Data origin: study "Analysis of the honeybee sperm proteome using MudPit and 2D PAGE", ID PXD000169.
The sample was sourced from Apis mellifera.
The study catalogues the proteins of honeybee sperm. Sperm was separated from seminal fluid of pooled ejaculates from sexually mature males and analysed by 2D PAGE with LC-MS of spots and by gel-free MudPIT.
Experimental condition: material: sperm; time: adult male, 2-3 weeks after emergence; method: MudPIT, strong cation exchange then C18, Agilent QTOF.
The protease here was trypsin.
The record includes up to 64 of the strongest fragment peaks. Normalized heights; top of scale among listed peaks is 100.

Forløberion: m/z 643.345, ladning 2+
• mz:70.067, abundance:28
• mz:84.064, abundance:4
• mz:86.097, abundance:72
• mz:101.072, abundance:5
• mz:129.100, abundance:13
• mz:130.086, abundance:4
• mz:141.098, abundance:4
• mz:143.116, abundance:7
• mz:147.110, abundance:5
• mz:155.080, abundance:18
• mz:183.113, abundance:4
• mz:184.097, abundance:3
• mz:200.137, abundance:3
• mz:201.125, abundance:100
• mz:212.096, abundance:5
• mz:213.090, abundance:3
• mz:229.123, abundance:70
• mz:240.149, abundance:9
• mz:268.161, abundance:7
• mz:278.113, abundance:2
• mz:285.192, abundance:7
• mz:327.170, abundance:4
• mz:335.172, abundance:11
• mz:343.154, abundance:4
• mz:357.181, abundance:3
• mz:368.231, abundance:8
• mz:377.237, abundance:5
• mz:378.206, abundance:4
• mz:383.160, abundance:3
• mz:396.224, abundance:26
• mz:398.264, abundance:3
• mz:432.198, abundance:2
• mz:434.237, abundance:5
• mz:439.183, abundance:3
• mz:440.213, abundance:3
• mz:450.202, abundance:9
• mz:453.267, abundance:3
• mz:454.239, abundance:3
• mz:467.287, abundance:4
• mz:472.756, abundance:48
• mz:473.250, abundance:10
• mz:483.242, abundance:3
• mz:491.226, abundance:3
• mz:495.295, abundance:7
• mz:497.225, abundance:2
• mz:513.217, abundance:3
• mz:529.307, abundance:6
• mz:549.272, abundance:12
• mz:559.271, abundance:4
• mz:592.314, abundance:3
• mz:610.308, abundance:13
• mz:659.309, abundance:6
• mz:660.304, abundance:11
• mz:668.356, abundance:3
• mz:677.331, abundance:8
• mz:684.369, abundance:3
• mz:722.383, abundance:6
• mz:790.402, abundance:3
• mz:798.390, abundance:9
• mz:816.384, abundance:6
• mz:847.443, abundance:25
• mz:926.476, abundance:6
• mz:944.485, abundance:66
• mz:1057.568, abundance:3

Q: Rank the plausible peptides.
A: DLIPGIQVDGMK [99%]

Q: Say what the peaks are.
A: 201.125 a2; 86.097 imm L/I; 229.123 b2; 944.485 y9; 472.756 y9^2; 70.067 imm P; 396.224 int. PGIQ; 847.443 y8; 155.080 int. PG; 129.100 y1-H2O; 549.272 y5; 335.172 y3; 660.304 y6-NH3; 473.250 y9^2 isotope; 450.202 y4; 677.331 y6; 495.295 int. PGIQV; 268.161 int. IPG; 926.476 y9-H2O; 529.307 y10^2; 659.309 y6-H2O; 147.110 y1; 101.072 imm Q; 130.086 y1-NH3; 790.402 y7; 1057.568 y10; 432.198 y4-H2O